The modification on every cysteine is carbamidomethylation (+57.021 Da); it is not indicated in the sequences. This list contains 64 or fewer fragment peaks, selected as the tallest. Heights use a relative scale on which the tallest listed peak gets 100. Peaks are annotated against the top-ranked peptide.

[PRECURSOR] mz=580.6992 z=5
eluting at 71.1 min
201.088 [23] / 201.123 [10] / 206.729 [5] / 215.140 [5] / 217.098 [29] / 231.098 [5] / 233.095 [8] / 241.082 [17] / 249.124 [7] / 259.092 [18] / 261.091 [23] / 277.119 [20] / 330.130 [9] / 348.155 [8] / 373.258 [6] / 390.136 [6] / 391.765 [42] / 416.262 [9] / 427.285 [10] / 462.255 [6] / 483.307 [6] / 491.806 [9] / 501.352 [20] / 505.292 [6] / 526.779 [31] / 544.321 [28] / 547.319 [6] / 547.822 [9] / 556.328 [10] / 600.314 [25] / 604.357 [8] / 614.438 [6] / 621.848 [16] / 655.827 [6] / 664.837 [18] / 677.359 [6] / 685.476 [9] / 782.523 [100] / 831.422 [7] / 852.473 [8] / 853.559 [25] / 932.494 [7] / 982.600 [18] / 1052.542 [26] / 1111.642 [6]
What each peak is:
373.258 → y3 +VVR
501.352 → y4 +K
614.438 → y5 +I
685.476 → y6 +A
782.523 → y7 +P
391.765 → y7(2+)
853.559 → y8 +A
427.285 → y8(2+)
982.600 → y9 +E
491.806 → y9(2+)
1111.642 → y10 +E
556.328 → y10(2+)
621.848 → y11(2+) +M
505.292 → b5
604.357 → b6 +V
852.473 → b8 +FT
462.255 → b9(2+) +A
1052.542 → b10 +E
526.779 → b10(2+)
600.314 → b11(2+) +F
664.837 → b12(2+) +E
547.319 → y10-18(2+)
547.822 → y10-17(2+)
677.359 → y12-18(2+)
655.827 → b12-18(2+)
201.088 → int AE
231.098 → int EE-28
233.095 → int EM-28
241.082 → int EE-18
249.124 → int FT
259.092 → int EE
261.091 → int EM
277.119 → int EF
330.130 → int EAE
348.155 → int AEF
390.136 → int EEM
Sequences that fit:
1. KPAAHVFTAEFEAEEMEEAPAIKVVR, 0.99
PTMs: none
Molecular formula: C130H203N33O40S
Error: +0.4 ppm
Intensity explained: 84%
Bond coverage: 16 of 25
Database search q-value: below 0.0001
Measured neutral mass: 2898.460 Da
Order taken from the database: K1-H5, F7-T8, A13-E15, V24-R26

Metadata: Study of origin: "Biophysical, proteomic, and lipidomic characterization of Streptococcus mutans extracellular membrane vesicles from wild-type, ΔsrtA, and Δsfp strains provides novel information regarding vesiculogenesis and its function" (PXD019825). Biological source: Streptococcus mutans serotype C. Protein digestion was performed with trypsin. Instrument of acquisition: Q Exactive HF.